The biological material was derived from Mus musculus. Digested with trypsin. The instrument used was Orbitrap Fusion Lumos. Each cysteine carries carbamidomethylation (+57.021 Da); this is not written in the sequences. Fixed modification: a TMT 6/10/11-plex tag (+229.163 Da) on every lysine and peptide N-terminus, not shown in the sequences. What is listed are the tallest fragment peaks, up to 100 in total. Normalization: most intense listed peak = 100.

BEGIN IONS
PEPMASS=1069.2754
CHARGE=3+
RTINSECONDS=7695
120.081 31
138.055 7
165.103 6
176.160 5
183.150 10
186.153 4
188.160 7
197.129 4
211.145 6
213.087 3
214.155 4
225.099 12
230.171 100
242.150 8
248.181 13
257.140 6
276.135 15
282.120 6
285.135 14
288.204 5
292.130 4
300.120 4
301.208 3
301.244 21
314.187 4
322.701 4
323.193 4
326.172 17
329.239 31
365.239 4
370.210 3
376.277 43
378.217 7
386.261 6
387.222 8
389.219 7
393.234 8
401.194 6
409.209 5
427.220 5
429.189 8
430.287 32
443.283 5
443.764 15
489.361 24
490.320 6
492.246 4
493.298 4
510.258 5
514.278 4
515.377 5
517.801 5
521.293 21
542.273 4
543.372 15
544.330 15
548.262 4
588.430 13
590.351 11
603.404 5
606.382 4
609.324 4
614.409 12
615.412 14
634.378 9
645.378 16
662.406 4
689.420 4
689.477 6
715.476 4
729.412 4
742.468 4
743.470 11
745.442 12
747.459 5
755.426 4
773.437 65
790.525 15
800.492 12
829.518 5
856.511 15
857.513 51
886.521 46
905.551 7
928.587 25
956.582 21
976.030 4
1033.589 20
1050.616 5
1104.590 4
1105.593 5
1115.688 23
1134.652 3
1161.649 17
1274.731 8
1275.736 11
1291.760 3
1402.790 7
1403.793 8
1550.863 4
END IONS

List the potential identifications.
VTNTQIFQLQFHSGFIPLDTTVLK, 99%

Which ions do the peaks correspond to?
230.171 -> whole tag; 773.437 -> b5; 886.521 -> b6; 376.277 -> y1; 430.287 -> b2; 120.081 -> imm(F); 329.239 -> b1; 489.361 -> y2; 1115.688 -> y8; 301.244 -> a1; 1033.589 -> b7; 1161.649 -> b8; 326.172 -> PLD internal; 645.378 -> b4; 544.330 -> b3; 790.525 -> y5; 588.430 -> y3; 745.442 -> a5; 1275.736 -> b9+i; 1274.731 -> b9; 429.189 -> FHSG internal; 1403.793 -> b10+i; 905.551 -> y6; 389.219 -> QIF internal; 1402.790 -> b10; 689.477 -> y4; 282.120 -> HSG internal; 427.220 -> PLDT internal; 606.382 -> y9-NH3²⁺; 755.426 -> b5-H2O; 292.130 -> SGF internal; 370.210 -> QLQ internal

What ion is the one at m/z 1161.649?
What appears at m/z 1161.649 is b8, namely the first 8 residues (VTNTQIFQ), charge 1+.

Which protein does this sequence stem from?
Auxilin (Dnajc6, Q80TZ3), residues 340 to 363.